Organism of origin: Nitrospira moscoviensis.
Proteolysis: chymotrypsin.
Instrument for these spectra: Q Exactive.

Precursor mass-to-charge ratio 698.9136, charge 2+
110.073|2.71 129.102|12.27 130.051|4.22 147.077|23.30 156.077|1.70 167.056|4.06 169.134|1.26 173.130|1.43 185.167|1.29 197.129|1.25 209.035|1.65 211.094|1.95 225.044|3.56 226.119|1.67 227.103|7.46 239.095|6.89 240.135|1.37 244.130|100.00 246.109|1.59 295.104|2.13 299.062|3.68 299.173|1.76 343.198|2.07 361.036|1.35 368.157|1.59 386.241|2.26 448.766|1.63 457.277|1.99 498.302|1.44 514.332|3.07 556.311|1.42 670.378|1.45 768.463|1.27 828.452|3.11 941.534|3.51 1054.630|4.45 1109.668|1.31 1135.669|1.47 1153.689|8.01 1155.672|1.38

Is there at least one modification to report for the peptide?
Nope.

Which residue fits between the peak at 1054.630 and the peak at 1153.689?
For a gap of 99.059, the match is valine (V), with residue mass 99.068.

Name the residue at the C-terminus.
Residue: glutamine (Q).

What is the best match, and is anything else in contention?
KGTVKENAILVPQ (confident)

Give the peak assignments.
{"y1 +Q": 147.077, "y2 +P": 244.130, "y3 +V": 343.198, "b4": 386.241, "b5 +K": 514.332, "b8 +ENA": 828.452, "b9 +I": 941.534, "b10 +L": 1054.630, "b11 +V": 1153.689, "y1-NH3": 130.051, "y2-H2O": 226.119, "y2-NH3": 227.103, "b11-H2O": 1135.669, "VP-CO internal": 169.134, "VP internal": 197.129, "NAI internal": 299.173}

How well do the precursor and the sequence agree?
Error in ppm: +2.9 (calculated m/z 698.9116).

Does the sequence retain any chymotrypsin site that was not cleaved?
1, namely after L10.

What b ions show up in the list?
b4, b5, b8, b9, b10 and b11.

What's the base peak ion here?
The signal at m/z 244.130 corresponds to y2, namely the last 2 residues (PQ), charge 1+.